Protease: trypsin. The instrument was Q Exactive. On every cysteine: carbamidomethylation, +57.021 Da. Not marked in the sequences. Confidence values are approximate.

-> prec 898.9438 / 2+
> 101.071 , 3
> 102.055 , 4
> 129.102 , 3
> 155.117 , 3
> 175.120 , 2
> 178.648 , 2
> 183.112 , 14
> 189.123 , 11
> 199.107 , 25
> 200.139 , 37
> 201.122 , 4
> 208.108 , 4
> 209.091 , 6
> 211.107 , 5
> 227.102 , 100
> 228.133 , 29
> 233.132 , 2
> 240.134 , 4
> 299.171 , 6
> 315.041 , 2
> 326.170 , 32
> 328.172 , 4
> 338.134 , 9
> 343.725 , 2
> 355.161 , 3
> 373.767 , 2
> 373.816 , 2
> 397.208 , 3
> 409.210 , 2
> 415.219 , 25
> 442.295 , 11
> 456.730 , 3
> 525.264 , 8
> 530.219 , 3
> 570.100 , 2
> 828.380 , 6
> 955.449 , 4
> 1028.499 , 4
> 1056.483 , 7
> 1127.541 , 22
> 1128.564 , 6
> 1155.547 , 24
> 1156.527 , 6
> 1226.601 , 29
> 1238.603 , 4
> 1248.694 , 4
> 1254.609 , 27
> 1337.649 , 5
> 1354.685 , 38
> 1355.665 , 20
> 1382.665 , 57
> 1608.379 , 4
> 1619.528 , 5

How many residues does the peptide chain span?
Residues: 16.

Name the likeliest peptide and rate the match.
1. NLAEEDRPMVVQPEVA, confident

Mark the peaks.
101.071 is Imm-Q, 102.055 is Imm-E, 189.123 is y2, 200.139 is a2, 211.107 is b2-17, 228.133 is b2, 299.171 is b3, 326.170 is int. PEV, 355.161 is int. QPE, 397.208 is y4-18, 415.219 is y4, 525.264 is y5-18, 530.219 is int. EEDR, 828.380 is b7, 1056.483 is b9, 1155.547 is b10, 1254.609 is b11, 1354.685 is a12, 1382.665 is b12

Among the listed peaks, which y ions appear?
y2 and y4.

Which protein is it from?
LysM domain-containing protein (HMPREF9195_00644, A0AA87TFU2, Treponema medium), residues 197 to 212.

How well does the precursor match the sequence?
Calc. m/z 898.9460, error -2.4 ppm.

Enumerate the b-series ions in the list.
b2, b3, b7, b9, b10, b11 and b12.